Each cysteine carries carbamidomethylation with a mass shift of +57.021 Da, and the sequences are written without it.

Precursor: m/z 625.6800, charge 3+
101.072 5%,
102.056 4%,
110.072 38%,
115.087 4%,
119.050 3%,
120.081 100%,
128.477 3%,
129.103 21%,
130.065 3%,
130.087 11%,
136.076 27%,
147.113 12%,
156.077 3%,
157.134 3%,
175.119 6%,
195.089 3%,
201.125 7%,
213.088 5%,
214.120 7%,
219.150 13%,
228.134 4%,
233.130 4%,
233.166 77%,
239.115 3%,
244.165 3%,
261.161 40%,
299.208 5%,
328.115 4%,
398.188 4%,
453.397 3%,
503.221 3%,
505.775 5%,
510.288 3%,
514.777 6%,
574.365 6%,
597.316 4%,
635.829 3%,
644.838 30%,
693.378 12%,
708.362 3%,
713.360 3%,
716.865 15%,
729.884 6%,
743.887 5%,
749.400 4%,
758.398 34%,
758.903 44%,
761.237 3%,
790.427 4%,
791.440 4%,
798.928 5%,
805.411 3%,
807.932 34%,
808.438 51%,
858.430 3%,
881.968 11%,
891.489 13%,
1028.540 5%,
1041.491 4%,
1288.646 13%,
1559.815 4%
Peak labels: imm(H) (110.072); imm(F) (120.081); y1-H2O (129.103); y1-NH3 (130.087); imm(Y) (136.076); y1 (147.113); internal SL (201.125); internal VGG (214.120); internal GGL (228.134); a2 (233.166); internal HT (239.115); b2 (261.161); internal YHTT (503.221); y9-H2O++ (505.775); y9++ (514.777); y5 (574.365); y11-H2O++ (635.829); y11++ (644.838); y13++ (729.884); y14-H2O++ (749.400); y14++ (758.398); y14++ 13C (758.903); y7 (790.427); y15-H2O++ (798.928); y15++ (807.932); y15++ 13C (808.438); y8 (891.489); y9 (1028.540); y11 (1288.646)
Peptide candidates:
#1 IFVGGLPYHTTDASLRK | 99%
Precursor mass error: +7.0 ppm; Share of listed intensity explained: 80%; Bonds covered: 9 of 16; Precursor neutral mass: 1874.018 Da; Residues whose order the peaks leave open: I1-F2, G5-L6, P7-Y8, T11-D12, A13-R16

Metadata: The sample was taken from Homo sapiens. Conditions of this sample: material: cells; extract: HLA class I bound peptides (immunoprecipitation); fraction: SCX fraction 3. Fragmentation mode: HCD.